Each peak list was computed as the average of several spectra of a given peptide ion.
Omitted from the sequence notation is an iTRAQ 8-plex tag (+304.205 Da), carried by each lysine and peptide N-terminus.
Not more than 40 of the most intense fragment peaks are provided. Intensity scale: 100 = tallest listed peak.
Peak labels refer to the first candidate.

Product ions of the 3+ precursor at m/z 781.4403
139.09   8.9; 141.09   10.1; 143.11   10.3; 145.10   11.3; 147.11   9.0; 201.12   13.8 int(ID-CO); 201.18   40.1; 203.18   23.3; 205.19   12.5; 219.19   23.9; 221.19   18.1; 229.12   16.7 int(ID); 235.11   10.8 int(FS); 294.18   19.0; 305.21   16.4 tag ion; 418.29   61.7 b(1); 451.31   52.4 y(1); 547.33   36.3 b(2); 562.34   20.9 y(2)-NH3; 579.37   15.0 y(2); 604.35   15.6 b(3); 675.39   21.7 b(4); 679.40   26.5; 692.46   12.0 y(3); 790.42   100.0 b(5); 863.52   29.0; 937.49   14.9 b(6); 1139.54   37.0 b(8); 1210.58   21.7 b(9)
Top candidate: IEGADFSDAVIDLLQK, probability 99%
PTMs: only the fixed ones
Elemental formula: C91[13C]14H172N24[15N]2O33
Backbone bonds with an ion: 11 of 15
Organism: Arabidopsis thaliana

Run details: Sample origin: Arabidopsis thaliana. Precursor fragmentation: HCD.